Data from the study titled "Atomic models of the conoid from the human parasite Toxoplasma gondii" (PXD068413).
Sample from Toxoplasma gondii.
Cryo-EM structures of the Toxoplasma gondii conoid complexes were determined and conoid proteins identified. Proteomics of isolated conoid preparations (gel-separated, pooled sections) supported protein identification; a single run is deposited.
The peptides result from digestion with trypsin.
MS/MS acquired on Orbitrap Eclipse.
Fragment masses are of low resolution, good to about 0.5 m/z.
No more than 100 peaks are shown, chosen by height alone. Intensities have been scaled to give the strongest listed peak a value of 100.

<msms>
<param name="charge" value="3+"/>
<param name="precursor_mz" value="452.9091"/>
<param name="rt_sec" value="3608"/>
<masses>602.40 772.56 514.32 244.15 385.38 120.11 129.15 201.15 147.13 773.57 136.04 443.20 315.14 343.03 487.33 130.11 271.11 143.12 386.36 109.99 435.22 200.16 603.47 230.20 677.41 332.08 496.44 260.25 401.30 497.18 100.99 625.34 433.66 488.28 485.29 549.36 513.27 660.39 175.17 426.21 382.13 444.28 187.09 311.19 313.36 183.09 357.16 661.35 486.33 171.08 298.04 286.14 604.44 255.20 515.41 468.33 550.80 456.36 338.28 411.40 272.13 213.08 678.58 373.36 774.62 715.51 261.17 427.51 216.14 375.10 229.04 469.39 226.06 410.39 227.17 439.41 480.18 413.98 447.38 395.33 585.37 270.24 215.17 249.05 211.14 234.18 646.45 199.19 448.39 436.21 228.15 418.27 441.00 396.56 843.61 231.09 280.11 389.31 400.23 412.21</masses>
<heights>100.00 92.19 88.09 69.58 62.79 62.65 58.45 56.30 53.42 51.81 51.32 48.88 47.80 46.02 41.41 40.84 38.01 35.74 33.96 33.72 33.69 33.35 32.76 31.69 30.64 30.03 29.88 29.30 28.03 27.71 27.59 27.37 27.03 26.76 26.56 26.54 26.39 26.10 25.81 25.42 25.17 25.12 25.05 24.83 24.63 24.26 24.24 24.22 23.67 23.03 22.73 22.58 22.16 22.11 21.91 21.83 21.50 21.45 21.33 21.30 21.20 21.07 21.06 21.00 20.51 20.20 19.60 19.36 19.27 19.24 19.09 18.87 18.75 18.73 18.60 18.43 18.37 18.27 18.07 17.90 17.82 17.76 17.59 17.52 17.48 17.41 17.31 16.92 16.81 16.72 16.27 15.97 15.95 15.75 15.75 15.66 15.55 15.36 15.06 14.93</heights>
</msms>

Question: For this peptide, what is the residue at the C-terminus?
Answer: K, that is, lysine.

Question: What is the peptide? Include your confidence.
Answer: NEAQAAGLDNLLK (firm)

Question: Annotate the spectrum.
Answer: 129.15 y1-H2O, 147.13 y1, 216.14 a2, 244.15 b2, 260.25 y2, 315.14 b3, 373.36 y3, 426.21 b4-NH3, 443.20 b4, 487.33 y4, 514.32 b5, 515.41 b5 13C, 549.36 b11++, 585.37 b6 or y5-NH3, 602.40 y5, 603.47 y5 13C, 715.51 y6, 772.56 y7, 773.57 y7 13C, 843.61 y8